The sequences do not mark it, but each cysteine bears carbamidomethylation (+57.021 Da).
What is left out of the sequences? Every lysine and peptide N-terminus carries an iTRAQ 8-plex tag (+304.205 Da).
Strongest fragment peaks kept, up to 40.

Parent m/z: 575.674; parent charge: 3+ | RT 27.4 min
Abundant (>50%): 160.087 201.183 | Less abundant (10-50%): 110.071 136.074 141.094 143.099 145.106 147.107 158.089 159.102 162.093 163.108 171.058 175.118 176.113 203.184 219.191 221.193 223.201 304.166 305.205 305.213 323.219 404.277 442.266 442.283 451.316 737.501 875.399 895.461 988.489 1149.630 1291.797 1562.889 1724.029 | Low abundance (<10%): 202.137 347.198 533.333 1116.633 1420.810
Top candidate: KIAELEEER
Probability: 90%
Modifications: only the fixed ones
Calculated monoisotopic mass: 1723.9930 Da
Bond coverage: 4 of 8
Protein match: Microtubule-associated protein 1B (Map1b, P14873)
Precursor neutral mass: 1724.000 Da
Order taken from the database: A3-E7
Assigned peaks:
| m/z | ion |
|---|---|
| 305.21 | intact tag |
| 175.12 | y1+ |
| 304.17 | y2+ |
| 875.40 | y7+ |
| 737.50 | b1+ |
| 158.09 | y1-NH3+ |
| 988.49 | y8+ |

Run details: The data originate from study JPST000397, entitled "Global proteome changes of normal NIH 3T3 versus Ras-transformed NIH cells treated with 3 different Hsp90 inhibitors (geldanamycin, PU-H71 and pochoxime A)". Sample origin: Mus musculus. The sample: material: cultured fibroblast cells; time: 24 h treatment; medium: DMEM with 10% fetal bovine serum; mixed in run: normal NIH-3T3 and Ras-transformed NIH-3T3 cells treated with vehicle (DMSO), geldanamycin, PU-H71 or pochoxime A. The peptides result from digestion with trypsin. Acquired on TripleTOF 5600.